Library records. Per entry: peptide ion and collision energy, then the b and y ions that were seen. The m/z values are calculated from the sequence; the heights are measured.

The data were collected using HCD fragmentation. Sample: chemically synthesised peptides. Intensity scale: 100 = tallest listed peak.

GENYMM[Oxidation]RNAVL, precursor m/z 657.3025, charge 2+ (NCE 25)
> m/z: 132.10 rel: 11.2 annotation: y1+
> m/z: 187.07 rel: 16.7 annotation: b2+
> m/z: 231.17 rel: 24.0 annotation: y2+
> m/z: 301.11 rel: 12.4 annotation: b3+
> m/z: 449.68 rel: 5.2 annotation: b7++
> m/z: 464.18 rel: 3.5 annotation: b4+
> m/z: 506.70 rel: 8.3 annotation: b8++
> m/z: 542.22 rel: 100.0 annotation: b9++
> m/z: 564.27 rel: 4.5 annotation: y9++
> m/z: 572.35 rel: 11.4 annotation: y5+
> m/z: 591.76 rel: 47.4 annotation: b10++
> m/z: 719.39 rel: 2.8 annotation: y6+
> m/z: 742.25 rel: 3.3 annotation: b6+
> m/z: 850.43 rel: 23.8 annotation: y7+
> m/z: 898.35 rel: 11.7 annotation: b7+
> m/z: 1012.40 rel: 8.6 annotation: b8+
> m/z: 1013.49 rel: 12.9 annotation: y8+
> m/z: 1083.43 rel: 64.7 annotation: b9+
> m/z: 1127.53 rel: 9.1 annotation: y9+
> m/z: 1182.50 rel: 14.5 annotation: b10+

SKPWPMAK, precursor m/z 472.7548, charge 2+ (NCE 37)
> m/z: 147.11 rel: 7.1 annotation: y1+
> m/z: 216.13 rel: 9.9 annotation: b2+
> m/z: 218.15 rel: 22.5 annotation: y2+
> m/z: 313.19 rel: 0.6 annotation: b3+
> m/z: 349.19 rel: 7.9 annotation: y3+
> m/z: 365.19 rel: 6.7 annotation: y6++
> m/z: 429.24 rel: 1.3 annotation: y7++
> m/z: 446.24 rel: 100.0 annotation: y4+
> m/z: 499.27 rel: 0.3 annotation: b4+
> m/z: 632.32 rel: 10.6 annotation: y5+
> m/z: 727.36 rel: 0.3 annotation: b6+
> m/z: 729.38 rel: 15.7 annotation: y6+

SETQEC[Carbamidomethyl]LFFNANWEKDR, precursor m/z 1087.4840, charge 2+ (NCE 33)
> m/z: 175.12 rel: 38.0 annotation: y1+
> m/z: 217.08 rel: 47.5 annotation: b2+
> m/z: 290.15 rel: 14.9 annotation: y2+
> m/z: 318.13 rel: 8.9 annotation: b3+
> m/z: 418.24 rel: 24.6 annotation: y3+
> m/z: 547.28 rel: 12.5 annotation: y4+
> m/z: 575.23 rel: 31.9 annotation: b5+
> m/z: 733.36 rel: 29.4 annotation: y5+
> m/z: 847.41 rel: 30.0 annotation: y6+
> m/z: 918.44 rel: 32.0 annotation: y7+
> m/z: 979.45 rel: 26.4 annotation: y15++
> m/z: 995.41 rel: 9.4 annotation: b8+
> m/z: 1032.49 rel: 78.5 annotation: y8+
> m/z: 1179.55 rel: 91.1 annotation: y9+
> m/z: 1326.62 rel: 100.0 annotation: y10+
> m/z: 1439.71 rel: 39.9 annotation: y11+
> m/z: 1599.74 rel: 25.1 annotation: y12+

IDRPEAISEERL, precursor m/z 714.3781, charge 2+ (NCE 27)
> m/z: 229.12 rel: 1.7 annotation: b2+
> m/z: 288.20 rel: 6.6 annotation: y2+
> m/z: 385.22 rel: 20.8 annotation: b3+
> m/z: 417.25 rel: 26.7 annotation: y3+
> m/z: 522.27 rel: 3.0 annotation: y9++
> m/z: 600.32 rel: 69.8 annotation: y10++
> m/z: 611.31 rel: 5.7 annotation: b5+
> m/z: 633.32 rel: 2.8 annotation: y5+
> m/z: 648.83 rel: 13.0 annotation: b11++
> m/z: 657.84 rel: 100.0 annotation: y11++
> m/z: 682.35 rel: 1.6 annotation: b6+
> m/z: 746.40 rel: 1.8 annotation: y6+
> m/z: 795.44 rel: 3.8 annotation: b7+
> m/z: 817.44 rel: 6.9 annotation: y7+
> m/z: 1011.51 rel: 16.6 annotation: b9+
> m/z: 1043.54 rel: 17.7 annotation: y9+
> m/z: 1140.55 rel: 5.2 annotation: b10+

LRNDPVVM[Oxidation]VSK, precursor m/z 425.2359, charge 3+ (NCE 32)
> m/z: 147.11 rel: 7.5 annotation: y1+
> m/z: 192.62 rel: 0.4 annotation: b3++
> m/z: 234.14 rel: 24.2 annotation: y2+
> m/z: 250.13 rel: 28.1 annotation: b4++
> m/z: 270.19 rel: 5.3 annotation: b2+
> m/z: 298.66 rel: 14.9 annotation: b5++
> m/z: 333.21 rel: 20.6 annotation: y3+
> m/z: 348.20 rel: 1.6 annotation: b6++
> m/z: 384.24 rel: 12.1 annotation: b3+
> m/z: 388.22 rel: 1.9 annotation: y7++
> m/z: 397.73 rel: 0.6 annotation: b7++
> m/z: 471.25 rel: 0.3 annotation: b8++
> m/z: 480.25 rel: 22.0 annotation: y4+
> m/z: 499.26 rel: 100.0 annotation: b4+
> m/z: 564.30 rel: 0.8 annotation: b10++
> m/z: 579.32 rel: 54.2 annotation: y5+
> m/z: 596.32 rel: 57.2 annotation: b5+
> m/z: 678.39 rel: 6.1 annotation: y6+
> m/z: 695.38 rel: 19.1 annotation: b6+
> m/z: 775.44 rel: 1.8 annotation: y7+
> m/z: 794.45 rel: 1.7 annotation: b7+
> m/z: 941.49 rel: 0.4 annotation: b8+

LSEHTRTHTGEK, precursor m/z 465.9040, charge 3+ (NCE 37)
> m/z: 147.11 rel: 61.7 annotation: y1+
> m/z: 201.12 rel: 18.0 annotation: b2+
> m/z: 276.16 rel: 5.4 annotation: y2+
> m/z: 333.18 rel: 43.0 annotation: y3+
> m/z: 434.22 rel: 46.9 annotation: y4+
> m/z: 465.24 rel: 15.8 annotation: y8++
> m/z: 533.77 rel: 48.0 annotation: y9++
> m/z: 571.28 rel: 6.9 annotation: y5+
> m/z: 598.29 rel: 26.1 annotation: y10++
> m/z: 641.81 rel: 100.0 annotation: y11++
> m/z: 672.33 rel: 7.2 annotation: y6+
> m/z: 828.43 rel: 7.1 annotation: y7+
> m/z: 929.48 rel: 22.9 annotation: y8+
> m/z: 1066.54 rel: 6.2 annotation: y9+

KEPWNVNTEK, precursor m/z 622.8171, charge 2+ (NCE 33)
> m/z: 147.11 rel: 10.1 annotation: y1+
> m/z: 258.14 rel: 16.4 annotation: b2+
> m/z: 276.16 rel: 3.9 annotation: y2+
> m/z: 355.20 rel: 0.7 annotation: b3+
> m/z: 377.20 rel: 6.0 annotation: y3+
> m/z: 445.72 rel: 1.2 annotation: y7++
> m/z: 485.24 rel: 2.8 annotation: b8++
> m/z: 491.25 rel: 17.3 annotation: y4+
> m/z: 494.25 rel: 53.1 annotation: y8++
> m/z: 590.31 rel: 11.3 annotation: y5+
> m/z: 655.32 rel: 0.7 annotation: b5+
> m/z: 704.36 rel: 30.5 annotation: y6+
> m/z: 754.39 rel: 0.9 annotation: b6+
> m/z: 868.43 rel: 0.6 annotation: b7+
> m/z: 890.44 rel: 24.7 annotation: y7+
> m/z: 969.48 rel: 8.4 annotation: b8+
> m/z: 987.49 rel: 100.0 annotation: y8+
> m/z: 1098.52 rel: 6.1 annotation: b9+
> m/z: 1116.53 rel: 11.4 annotation: y9+

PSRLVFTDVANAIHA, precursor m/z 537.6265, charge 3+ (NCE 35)
> m/z: 171.10 rel: 0.5 annotation: b3++
> m/z: 185.09 rel: 1.1 annotation: b2+
> m/z: 227.11 rel: 100.0 annotation: y2+
> m/z: 227.64 rel: 3.5 annotation: b4++
> m/z: 277.18 rel: 13.4 annotation: b5++
> m/z: 340.20 rel: 11.4 annotation: y3+
> m/z: 341.19 rel: 12.9 annotation: b3+
> m/z: 348.20 rel: 0.6 annotation: y7++
> m/z: 350.71 rel: 8.6 annotation: b6++
> m/z: 401.23 rel: 2.3 annotation: b7++
> m/z: 411.24 rel: 8.7 annotation: y4+
> m/z: 454.28 rel: 11.1 annotation: b4+
> m/z: 456.23 rel: 0.4 annotation: y9++
> m/z: 458.75 rel: 35.5 annotation: b8++
> m/z: 525.28 rel: 15.9 annotation: y5+
> m/z: 543.80 rel: 0.9 annotation: b10++
> m/z: 553.35 rel: 44.5 annotation: b5+
> m/z: 579.30 rel: 2.0 annotation: y11++
> m/z: 596.32 rel: 32.9 annotation: y6+
> m/z: 636.34 rel: 1.3 annotation: b12++
> m/z: 695.38 rel: 7.5 annotation: y7+
> m/z: 700.41 rel: 22.8 annotation: b6+
> m/z: 801.46 rel: 6.0 annotation: b7+
> m/z: 810.41 rel: 6.4 annotation: y8+
> m/z: 911.46 rel: 2.4 annotation: y9+
> m/z: 916.49 rel: 70.1 annotation: b8+
> m/z: 1015.56 rel: 3.1 annotation: b9+
> m/z: 1086.59 rel: 1.6 annotation: b10+
> m/z: 1271.67 rel: 0.7 annotation: b12+

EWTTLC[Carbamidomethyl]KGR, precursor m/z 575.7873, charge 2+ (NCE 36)
> m/z: 175.12 rel: 29.3 annotation: y1+
> m/z: 232.14 rel: 13.9 annotation: y2+
> m/z: 260.64 rel: 1.3 annotation: y4++
> m/z: 316.13 rel: 8.1 annotation: b2+
> m/z: 317.18 rel: 7.5 annotation: y5++
> m/z: 360.24 rel: 16.0 annotation: y3+
> m/z: 367.70 rel: 10.3 annotation: y6++
> m/z: 418.23 rel: 12.0 annotation: y7++
> m/z: 511.27 rel: 5.1 annotation: y8++
> m/z: 520.27 rel: 60.7 annotation: y4+
> m/z: 633.35 rel: 47.4 annotation: y5+
> m/z: 734.40 rel: 60.6 annotation: y6+
> m/z: 835.45 rel: 100.0 annotation: y7+
> m/z: 1021.52 rel: 7.6 annotation: y8+